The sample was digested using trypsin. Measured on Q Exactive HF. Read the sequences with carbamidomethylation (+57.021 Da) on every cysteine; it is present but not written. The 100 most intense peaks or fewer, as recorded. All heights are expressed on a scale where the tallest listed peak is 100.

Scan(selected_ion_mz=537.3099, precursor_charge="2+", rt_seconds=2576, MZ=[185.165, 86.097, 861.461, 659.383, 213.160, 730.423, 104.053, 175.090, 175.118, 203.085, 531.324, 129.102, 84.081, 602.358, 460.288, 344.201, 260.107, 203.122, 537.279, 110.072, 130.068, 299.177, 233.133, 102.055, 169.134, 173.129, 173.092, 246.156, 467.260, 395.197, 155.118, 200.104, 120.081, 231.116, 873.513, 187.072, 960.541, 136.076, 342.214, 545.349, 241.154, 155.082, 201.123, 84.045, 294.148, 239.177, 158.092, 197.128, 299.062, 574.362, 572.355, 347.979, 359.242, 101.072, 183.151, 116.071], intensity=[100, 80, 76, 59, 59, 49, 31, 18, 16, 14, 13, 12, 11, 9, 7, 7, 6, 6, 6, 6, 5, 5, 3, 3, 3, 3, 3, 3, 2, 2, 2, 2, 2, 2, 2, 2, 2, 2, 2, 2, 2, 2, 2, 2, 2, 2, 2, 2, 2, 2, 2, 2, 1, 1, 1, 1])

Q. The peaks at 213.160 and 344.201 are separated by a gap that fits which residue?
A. The separation is 131.041, consistent with methionine (M) at residue mass 131.040.

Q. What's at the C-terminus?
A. That is arginine (R).

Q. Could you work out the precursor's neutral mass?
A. 1072.605 Da, calculated as (m/z − 1.00728) × 2.

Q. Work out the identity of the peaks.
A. y1 +R = 175.118; y2 +A = 246.156; y3 +L = 359.242; y4 +T = 460.288; y5 +A = 531.324; y6 +A = 602.358; y7 +G = 659.383; y8 +A = 730.423; y9 +M = 861.461; b2 +LV = 213.160; b3 +M = 344.201; y1-17 = 158.092; y3-17 = 342.214; a2 = 185.165; int AT-18 = 155.082; int AT = 173.092; int MA-28 = 175.090; int AGA = 200.104; int MA = 203.085; int VM-28 = 203.122; int VM = 231.116; int MAG = 260.107; imm. L/I = 86.097; imm. M = 104.053

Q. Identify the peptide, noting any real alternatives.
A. LVMAGAATLAR [almost certain, 99%]